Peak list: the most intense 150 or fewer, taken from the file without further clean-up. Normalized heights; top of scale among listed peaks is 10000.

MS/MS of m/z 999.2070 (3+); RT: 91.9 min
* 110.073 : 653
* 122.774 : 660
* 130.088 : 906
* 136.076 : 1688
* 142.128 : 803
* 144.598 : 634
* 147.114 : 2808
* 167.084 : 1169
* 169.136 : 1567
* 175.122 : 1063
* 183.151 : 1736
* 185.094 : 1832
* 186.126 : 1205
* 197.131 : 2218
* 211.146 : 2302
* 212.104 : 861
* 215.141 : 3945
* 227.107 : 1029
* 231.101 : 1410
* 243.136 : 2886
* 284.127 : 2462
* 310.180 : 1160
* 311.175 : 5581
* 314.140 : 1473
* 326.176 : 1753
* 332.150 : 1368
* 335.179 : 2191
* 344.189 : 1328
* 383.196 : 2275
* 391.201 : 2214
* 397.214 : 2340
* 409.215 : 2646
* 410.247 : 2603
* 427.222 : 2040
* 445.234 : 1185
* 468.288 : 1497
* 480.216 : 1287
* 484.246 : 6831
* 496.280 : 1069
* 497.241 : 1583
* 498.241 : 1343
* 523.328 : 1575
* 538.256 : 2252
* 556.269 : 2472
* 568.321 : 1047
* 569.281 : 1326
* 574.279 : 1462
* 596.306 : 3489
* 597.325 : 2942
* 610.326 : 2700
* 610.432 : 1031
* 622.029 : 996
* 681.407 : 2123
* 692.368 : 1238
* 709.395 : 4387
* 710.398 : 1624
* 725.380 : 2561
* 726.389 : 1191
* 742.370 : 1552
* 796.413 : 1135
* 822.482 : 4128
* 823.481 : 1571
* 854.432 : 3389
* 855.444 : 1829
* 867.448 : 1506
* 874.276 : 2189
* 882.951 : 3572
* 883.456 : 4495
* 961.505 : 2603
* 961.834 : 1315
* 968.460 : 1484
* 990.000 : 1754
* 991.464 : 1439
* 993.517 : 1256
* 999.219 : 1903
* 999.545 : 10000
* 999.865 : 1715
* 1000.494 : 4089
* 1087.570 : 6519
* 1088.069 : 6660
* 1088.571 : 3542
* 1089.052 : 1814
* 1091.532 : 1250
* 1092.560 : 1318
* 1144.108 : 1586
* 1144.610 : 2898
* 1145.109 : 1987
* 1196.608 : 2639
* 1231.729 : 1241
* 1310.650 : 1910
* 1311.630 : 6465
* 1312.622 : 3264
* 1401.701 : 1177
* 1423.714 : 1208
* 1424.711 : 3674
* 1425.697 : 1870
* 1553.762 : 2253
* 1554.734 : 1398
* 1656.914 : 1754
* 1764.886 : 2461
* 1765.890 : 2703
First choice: IPEGVNVLPVNVPIATQYSHAAGVAYGMK
Confidence in the match: high
Other candidates: nothing close
Modified residues: none
Elemental formula: C136H215N35O39S
Monoisotopic mass: 2994.5637 Da
Mass error: +11.8 ppm
Explained intensity: 48%
Bond coverage: 17 of 28
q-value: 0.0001
Precursor neutral mass: 2994.599 Da
Order taken from the database: E3-G4, P9-V12, P13-I14, T16-Y18, S19-H20, G23-V24, A25-Y26, G27-M28
Marked peaks: 1088.069 (y21 2+ iso1), 1087.570 (y21 2+), 311.175 (int. PVN), 883.456 (y17 2+ iso1), 709.395 (b7), 822.482 (b8), 882.951 (y17 2+), 1088.571 (y21 2+ iso2), 596.306 (int. PEGVNV), 1144.610 (y22 2+ iso1), 147.114 (y1), 1765.890 (y17 iso1), 610.326 (b6), 410.247 (int. PVNV), 961.505 (y28 3+), 725.380 (y7), 284.127 (int. PEG), 1764.886 (y17), 397.214 (b4), 211.146 (b2), 383.196 (int. PEGV), 391.201 (int. GVAY), 335.179 (y3), 1145.109 (y22 2+ iso2), 183.151 (a2), 136.076 (Imm-Y), 710.398 (b7 iso1), 1144.108 (y22 2+), 497.241 (int. PEGVN), 823.481 (b8 iso1), 742.370 (y14 2+), 867.448 (y9), 468.288 (a5), 1554.734 (y15), 569.281 (y5), 961.834 (y28 3+ iso1), 480.216 (int. TQYS), 993.517 (precursor-NH3 3+), 1091.532 (y11), 1231.729 (b12), 692.368 (b7-NH3), 726.389 (y7 iso1), 796.413 (y8), 496.280 (b5), 130.088 (y1-NH3), 110.073 (Imm-H)
Likely also present: ELTTEIDNNIEQISSYK, 2+, precursor 999.00. Ions: 243.136 (b2), 310.180 (y2), 445.234 (b4), 484.246 (y4), 574.279 (b5), 854.432 (y7), 1423.714 (y12)

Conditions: Digest: trypsin. The peptide ions were fragmented by HCD; the mass spectrometer was Orbitrap Fusion.